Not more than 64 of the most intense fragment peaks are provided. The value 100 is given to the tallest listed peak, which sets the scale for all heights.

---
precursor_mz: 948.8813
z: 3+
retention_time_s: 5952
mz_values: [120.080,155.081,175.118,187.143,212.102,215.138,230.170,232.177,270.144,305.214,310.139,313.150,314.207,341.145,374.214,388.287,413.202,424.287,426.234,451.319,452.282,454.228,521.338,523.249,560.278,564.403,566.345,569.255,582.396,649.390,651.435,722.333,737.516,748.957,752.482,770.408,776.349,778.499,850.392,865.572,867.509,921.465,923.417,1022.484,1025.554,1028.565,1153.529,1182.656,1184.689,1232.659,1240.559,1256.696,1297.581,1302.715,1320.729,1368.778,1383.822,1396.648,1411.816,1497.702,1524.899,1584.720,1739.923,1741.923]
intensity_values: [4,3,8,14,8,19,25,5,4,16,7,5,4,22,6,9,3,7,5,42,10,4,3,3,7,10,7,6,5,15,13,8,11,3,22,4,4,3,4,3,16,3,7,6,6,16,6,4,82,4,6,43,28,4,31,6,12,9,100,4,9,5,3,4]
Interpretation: (+304.21)-K(+304.21)QGFDLNIPGGEIDTSLK(+304.21) (prob. 99%)
Chemical formula: C109[13C]21H213N25[15N]6O38 | Calculated monoisotopic mass: 2843.6214 Da | Error: +0.2 ppm | Cleavages seen: 11 of 17 | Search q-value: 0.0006 | Species: Mus musculus | Observed mass: 2843.622 Da | Order not fixed by the main ion series: G3-D5, P9-I13
Fragment matches:
- 120.08: imm(F)
- 155.08: internal-PG
- 212.10: internal-PGG
- 305.21: whole tag
- 341.15: internal-PGGE
- 424.29: b2-H2O 2+
- 451.32: y1
- 454.23: internal-PGGEI
- 564.40: y2
- 569.26: internal-PGGEID
- 649.39: b6 2+
- 651.44: y3
- 737.52: b1
- 752.48: y4
- 865.57: b2
- 867.51: y5
- 1184.69: b5
- 1302.72: y10-H2O
- 1320.73: y10
- 1383.82: a7
- 1411.82: b7
- 1524.90: b8

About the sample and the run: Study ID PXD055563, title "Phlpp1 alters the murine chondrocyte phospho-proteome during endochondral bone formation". Species: Mus musculus. Sample conditions: material: chondrocytes; extract: total protein (unenriched); fraction: 10. Digestion protease: trypsin. Instrument of acquisition: Orbitrap Fusion Lumos.